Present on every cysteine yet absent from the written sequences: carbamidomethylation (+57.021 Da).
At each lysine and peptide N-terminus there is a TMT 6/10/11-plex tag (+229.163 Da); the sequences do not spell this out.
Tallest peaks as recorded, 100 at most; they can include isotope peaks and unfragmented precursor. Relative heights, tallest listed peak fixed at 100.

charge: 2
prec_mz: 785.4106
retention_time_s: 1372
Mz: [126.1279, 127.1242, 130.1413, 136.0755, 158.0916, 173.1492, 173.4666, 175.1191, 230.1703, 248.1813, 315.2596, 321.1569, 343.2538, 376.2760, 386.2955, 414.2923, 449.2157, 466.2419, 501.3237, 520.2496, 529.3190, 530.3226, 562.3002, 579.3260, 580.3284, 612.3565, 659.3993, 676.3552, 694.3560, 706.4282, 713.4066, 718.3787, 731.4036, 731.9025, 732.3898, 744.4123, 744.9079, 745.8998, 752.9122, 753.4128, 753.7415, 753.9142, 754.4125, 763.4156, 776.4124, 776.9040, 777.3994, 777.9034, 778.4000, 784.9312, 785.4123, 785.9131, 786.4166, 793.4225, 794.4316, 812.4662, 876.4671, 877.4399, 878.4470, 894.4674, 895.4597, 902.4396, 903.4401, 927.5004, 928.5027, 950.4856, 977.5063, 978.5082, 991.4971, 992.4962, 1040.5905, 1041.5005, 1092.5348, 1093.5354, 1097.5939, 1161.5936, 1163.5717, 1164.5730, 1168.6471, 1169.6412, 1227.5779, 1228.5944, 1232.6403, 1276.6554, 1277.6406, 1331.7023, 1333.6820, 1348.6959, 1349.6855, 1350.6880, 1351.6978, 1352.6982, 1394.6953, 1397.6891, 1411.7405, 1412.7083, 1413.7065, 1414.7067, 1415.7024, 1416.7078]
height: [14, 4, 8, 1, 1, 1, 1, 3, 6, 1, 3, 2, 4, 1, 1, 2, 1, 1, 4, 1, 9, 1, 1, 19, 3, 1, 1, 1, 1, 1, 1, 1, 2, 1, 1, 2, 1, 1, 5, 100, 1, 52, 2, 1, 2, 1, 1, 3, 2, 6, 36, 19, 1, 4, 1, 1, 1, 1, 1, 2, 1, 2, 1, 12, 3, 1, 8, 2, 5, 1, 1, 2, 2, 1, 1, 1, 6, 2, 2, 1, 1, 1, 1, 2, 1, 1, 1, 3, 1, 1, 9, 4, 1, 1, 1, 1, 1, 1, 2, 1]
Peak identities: y1 +R 175.1191 | y4 +GAY 466.2419 | y5 +L 579.3260 | y6 +D 694.3560 | y7 +V 793.4225 | y8 +T 894.4674 | y9 +M(ox) 1041.5005 | y11 +AD 1227.5779 | b1 +L 343.2538 | b2 +A 414.2923 | b3 +D 529.3190 | b4 +M(ox) 676.3552 | b6 +TV 876.4671 | b7 +D 991.4971 | b9 +LG 1161.5936 | b10 +A 1232.6403 | y1-NH3 158.0916 | y2-NH3 321.1569 | y4-NH3 449.2157 | y5-NH3 562.3002 | y8-NH3 877.4399 | y9-CH4SO 977.5063 | y10-CH4SO 1092.5348 | y11-CH4SO 1163.5717 | b4-CH4SO 612.3565 | b5-CH4SO 713.4066 | b7-CH4SO 927.5004 | b8-CH4SO 1040.5905 | b10-CH4SO 1168.6471 | b11-CH4SO 1331.7023 | a1 315.2596 | a2 386.2955 | a3 501.3237 | precursor-CH4SO^2+ 753.4128 | precursor-H2O^2+ 776.4124 | precursor-NH3^2+ 776.9040 | precursor^2+ 785.4123 | Y immonium 136.0755 | whole tag 230.1703 | reporter 126.1279 | reporter 127.1242 | reporter 130.1413 | b3 isotope 530.3226 | y5 isotope 580.3284 | precursor-CH4SO^2+ isotope 753.9142 | precursor-CH4SO^2+ 2nd isotope 754.4125 | precursor-NH3^2+ isotope 777.3994 | precursor^2+ isotope 785.9131 | precursor^2+ 2nd isotope 786.4166 | y7 isotope 794.4316 | y8-NH3 isotope 878.4470 | b7-CH4SO isotope 928.5027 | y9-CH4SO isotope 978.5082 | b7 isotope 992.4962 | y10-CH4SO isotope 1093.5354 | y11-CH4SO isotope 1164.5730 | b10-CH4SO isotope 1169.6412
Best match: LADM(ox)TVDLGAYR
ID confidence: very high
Modifications: oxidation on M4
Elemental formula: C65[13C]4H113N16[15N]O22S
Error: -0.3 ppm
Explained intensity: 84%
Bonds covered: 11 of 11
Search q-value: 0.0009
Precursor neutral mass: 1568.807 Da
Stretches of unproven order: none

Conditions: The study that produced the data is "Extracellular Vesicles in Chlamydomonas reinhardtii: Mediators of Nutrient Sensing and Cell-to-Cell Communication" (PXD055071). Material from Chlamydomonas reinhardtii was analysed. Experimental condition: material: extracellular vesicles from culture medium. Digestion was done with trypsin. Instrument: Orbitrap Fusion; fragmentation: HCD.